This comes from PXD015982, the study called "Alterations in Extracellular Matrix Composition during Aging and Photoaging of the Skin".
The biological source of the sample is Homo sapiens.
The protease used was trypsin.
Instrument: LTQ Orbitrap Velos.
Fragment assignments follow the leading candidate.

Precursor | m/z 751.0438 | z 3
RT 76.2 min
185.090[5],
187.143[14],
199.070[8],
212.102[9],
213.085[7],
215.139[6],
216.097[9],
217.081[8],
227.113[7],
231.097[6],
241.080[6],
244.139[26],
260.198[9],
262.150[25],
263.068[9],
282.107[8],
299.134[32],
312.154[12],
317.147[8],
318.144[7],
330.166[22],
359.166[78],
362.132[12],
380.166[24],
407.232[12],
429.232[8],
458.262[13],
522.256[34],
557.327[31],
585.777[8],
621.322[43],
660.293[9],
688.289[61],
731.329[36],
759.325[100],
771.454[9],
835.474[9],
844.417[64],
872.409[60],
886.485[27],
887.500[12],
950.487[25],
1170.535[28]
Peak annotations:
260.20	y2 +IK
407.23	y3 +M(ox)
522.26	y4 +D
621.32	y5 +V
950.49	y8 +DTI
244.14	b2 +SR
359.17	b3 +D
688.29	b6 +AEE
759.33	b7 +A
380.17	b7++
872.41	b8 +I
458.26	y4-CH4SO
557.33	y5-CH4SO
771.45	y7-CH4SO
886.49	y8-CH4SO
227.11	b2-NH3
1170.54	b11-H2O
585.78	b11-H2O++
660.29	a6
731.33	a7
844.42	a8
187.14	int TI-CO
199.07	int DT-H2O
215.14	int TI
216.10	int SQ
217.08	int DT
263.07	int DM(ox)
299.13	int SQT-H2O
312.15	int TID-H2O
317.15	int SQT
330.17	int TID
429.23	int DTIV
Peptide: SRDAEEAISQTIDTIVDM(ox)IK
Probability: 99%
Alternative assignments: none
Matched intensity: 89%
Cleavages seen: 10 of 19
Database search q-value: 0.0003
Source protein: Collagen alpha-1(VI) chain (COL6A1, P12109)
Location: 221-240
Species: Homo sapiens
Precursor neutral mass: 2250.110 Da
Cleavage: one end was not made by the enzyme
Order not fixed by the main ion series: S1-R2, A4-E6, S9-I12, D13-I15, I19-K20